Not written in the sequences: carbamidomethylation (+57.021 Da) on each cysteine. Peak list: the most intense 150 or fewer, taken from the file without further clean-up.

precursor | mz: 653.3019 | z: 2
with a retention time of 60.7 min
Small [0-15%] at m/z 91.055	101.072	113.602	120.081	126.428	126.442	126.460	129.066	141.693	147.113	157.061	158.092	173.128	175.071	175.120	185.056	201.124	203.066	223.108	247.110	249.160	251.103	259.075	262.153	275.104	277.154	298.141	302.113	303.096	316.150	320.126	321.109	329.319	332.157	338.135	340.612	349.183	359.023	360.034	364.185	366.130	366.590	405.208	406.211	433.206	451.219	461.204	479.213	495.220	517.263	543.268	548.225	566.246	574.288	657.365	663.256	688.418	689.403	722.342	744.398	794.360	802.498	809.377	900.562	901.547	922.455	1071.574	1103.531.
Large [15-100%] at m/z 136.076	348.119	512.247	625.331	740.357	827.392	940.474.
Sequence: N[Deamidated]SYLSDLYSSR
Est. probability: 98%
Close rivals: none
Formula: C56H84N14O22
Calculated mass: 1304.5885 Da
Error: +0.6 ppm
Share of listed intensity explained: 90%
Cleavages seen: 9 of 10
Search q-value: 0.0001
Precursor neutral mass: 1304.589 Da
Interpreted peaks:
136.076 immonium Y
158.092 y1-NH3
173.128 internal LS-CO
175.071 a2
175.120 y1
185.056 b2-H2O
201.124 internal LS
203.066 b2
223.108 internal SY-CO
249.160 internal YL-CO
251.103 internal SY
262.153 y2
277.154 internal YL
298.141 internal LSD-H2O
316.150 internal LSD
332.157 y3-NH3
338.135 a3
348.119 b3-H2O
349.183 y3
364.185 internal SYL
366.130 b3
451.219 a4
461.204 b4-H2O
479.213 b4
495.220 y4-NH3
512.247 y4
543.268 y9-H2O 2+
566.246 b5
625.331 y5
663.256 b6-H2O
722.342 y6-H2O
740.357 y6
794.360 b7
809.377 y7-H2O
827.392 y7
922.455 y8-H2O
940.474 y8
1103.531 y9

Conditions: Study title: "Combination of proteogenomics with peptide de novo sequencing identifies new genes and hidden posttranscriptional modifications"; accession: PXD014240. Source organism: Sordaria macrospora. The sample: strain: R19027 (wild type); genotype: wild type; genome: PRJNA391581; material: mycelium; time: 7 days; medium: BMM liquid medium; method: trypsin digestion, pH 8. Proteins were cut into peptides with trypsin.